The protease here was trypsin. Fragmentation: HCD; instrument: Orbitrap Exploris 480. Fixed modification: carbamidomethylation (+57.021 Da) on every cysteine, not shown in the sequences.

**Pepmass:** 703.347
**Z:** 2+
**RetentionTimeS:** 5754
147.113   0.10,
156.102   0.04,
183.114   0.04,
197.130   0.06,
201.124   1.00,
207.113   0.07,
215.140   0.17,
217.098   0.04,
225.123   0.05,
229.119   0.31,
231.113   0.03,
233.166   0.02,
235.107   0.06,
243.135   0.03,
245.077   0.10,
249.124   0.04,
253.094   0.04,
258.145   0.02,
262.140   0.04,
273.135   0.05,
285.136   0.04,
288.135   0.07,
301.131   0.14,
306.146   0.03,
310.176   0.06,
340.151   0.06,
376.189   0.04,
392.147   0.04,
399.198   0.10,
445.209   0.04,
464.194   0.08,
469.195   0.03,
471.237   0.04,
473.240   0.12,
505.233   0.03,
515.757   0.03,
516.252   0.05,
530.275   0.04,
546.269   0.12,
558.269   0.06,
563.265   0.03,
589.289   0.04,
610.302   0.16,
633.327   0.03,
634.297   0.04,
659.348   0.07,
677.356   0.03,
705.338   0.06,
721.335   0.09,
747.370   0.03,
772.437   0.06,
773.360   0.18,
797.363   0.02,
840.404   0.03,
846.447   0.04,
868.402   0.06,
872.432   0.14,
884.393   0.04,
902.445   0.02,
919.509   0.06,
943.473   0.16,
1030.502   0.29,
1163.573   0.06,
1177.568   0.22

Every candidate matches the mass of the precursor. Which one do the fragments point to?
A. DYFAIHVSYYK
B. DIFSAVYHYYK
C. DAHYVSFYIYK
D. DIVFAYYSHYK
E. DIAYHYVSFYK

B; DIFSAVYHYYK. Matched b and y fragment ions: 4 for A, 14 for B, 4 for C, 6 for D and 6 for E.

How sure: 99%
Assignments: {"147.113": "y1", "201.124": "a2", "207.113": "FS-CO internal", "217.098": "FS-H2O internal", "229.119": "b2", "235.107": "FS internal", "258.145": "SAV internal", "273.135": "YH-CO internal", "288.135": "FSA-H2O internal", "301.131": "YH internal", "306.146": "FSA internal", "310.176": "y2", "376.189": "b3", "445.209": "b4-H2O", "464.194": "YHY internal", "471.237": "AVYH internal", "473.240": "y3", "515.757": "y8^2+", "516.252": "b5-H2O", "563.265": "VYHY internal", "589.289": "y9^2+", "610.302": "y4", "633.327": "b6", "773.360": "y5", "872.432": "y6", "943.473": "y7", "1030.502": "y8", "1177.568": "y9"}